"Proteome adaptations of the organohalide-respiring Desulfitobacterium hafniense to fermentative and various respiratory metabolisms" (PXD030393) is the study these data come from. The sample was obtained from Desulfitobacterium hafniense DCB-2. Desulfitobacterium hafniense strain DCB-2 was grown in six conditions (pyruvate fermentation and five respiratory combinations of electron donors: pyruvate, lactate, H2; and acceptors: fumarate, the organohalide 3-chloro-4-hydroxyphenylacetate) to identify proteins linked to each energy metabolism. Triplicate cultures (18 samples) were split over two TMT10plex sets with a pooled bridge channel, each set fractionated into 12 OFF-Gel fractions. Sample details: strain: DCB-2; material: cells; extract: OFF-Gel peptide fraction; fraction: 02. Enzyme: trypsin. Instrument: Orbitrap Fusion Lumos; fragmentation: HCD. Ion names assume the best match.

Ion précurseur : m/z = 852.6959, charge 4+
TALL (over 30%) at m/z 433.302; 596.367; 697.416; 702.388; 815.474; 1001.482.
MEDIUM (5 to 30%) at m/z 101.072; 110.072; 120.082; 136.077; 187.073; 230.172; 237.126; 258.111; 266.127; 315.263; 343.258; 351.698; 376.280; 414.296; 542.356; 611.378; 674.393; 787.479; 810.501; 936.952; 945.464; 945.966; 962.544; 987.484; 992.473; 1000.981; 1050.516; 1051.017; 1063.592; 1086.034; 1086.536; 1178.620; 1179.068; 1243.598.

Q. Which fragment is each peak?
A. y1 at 376.280, y2 at 433.302, y3 at 596.367, y4 at 697.416, y5 at 810.501, b1 at 343.258, b2 at 414.296, b3 at 542.356, b4 at 702.388, b5 at 815.474, b6 at 962.544, b7 at 1063.592, b8 at 1178.620, b14²⁺ at 936.952, b15²⁺ at 1000.981, b16²⁺ at 1050.516, b17²⁺ at 1086.034, b19²⁺ at 1179.068, b15-NH3²⁺ at 992.473, a1 at 315.263, a4 at 674.393, a5 at 787.479, internal GE at 187.073, internal EQ at 258.111, internal HQ at 266.127, imm. Q at 101.072, imm. H at 110.072, imm. F at 120.082, imm. Y at 136.077, whole tag at 230.172, b15²⁺ 13C at 1001.482, b16²⁺ 13C at 1051.017, b17²⁺ 13C at 1086.536

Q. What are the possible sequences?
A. [+229.1629]-IAQC[+57.0215]LFTDNQGEEHQVAGEQIITYGK[+229.1629]
Probability correct: 0.99

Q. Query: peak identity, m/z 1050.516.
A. Peak at m/z 1050.516, assigned b16²⁺: the first 16 residues (IAQCLFTDNQGEEHQV), charge 2+.

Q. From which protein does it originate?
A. PRC-barrel domain-containing protein (Dhaf_3061, B8G023), residues 121 to 146.

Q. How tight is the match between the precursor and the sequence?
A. From the calculated m/z, 852.6881, an error of +9.1 ppm follows.